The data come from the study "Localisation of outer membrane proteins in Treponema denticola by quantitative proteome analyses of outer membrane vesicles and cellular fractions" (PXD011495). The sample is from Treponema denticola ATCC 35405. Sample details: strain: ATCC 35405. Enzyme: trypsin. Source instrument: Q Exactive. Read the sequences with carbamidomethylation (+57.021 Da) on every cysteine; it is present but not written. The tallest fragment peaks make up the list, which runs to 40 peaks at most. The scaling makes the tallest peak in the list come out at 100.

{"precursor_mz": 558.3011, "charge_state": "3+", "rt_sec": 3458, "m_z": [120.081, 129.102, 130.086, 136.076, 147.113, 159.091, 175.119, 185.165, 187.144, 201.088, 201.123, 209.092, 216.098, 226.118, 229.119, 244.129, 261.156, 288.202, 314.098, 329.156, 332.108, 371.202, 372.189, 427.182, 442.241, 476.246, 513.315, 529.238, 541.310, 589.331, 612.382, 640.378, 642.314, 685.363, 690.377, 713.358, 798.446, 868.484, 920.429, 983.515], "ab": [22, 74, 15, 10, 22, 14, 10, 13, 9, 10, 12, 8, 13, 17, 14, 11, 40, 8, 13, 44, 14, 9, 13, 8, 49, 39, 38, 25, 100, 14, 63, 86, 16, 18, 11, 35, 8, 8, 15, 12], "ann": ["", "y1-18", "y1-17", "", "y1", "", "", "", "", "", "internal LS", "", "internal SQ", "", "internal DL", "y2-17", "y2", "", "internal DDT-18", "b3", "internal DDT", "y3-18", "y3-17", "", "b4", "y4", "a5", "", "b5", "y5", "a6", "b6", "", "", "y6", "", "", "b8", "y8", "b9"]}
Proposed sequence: RGDLVVIDDTLSQNK - high, 99%
Formula: C70H121N21O26
Calculated mass: 1671.8792 Da
Mass error: +1.4 ppm
Explained intensity: 76%
Backbone bonds with an ion: 11 of 14
Taxon: Treponema denticola
Measured neutral mass: 1671.881 Da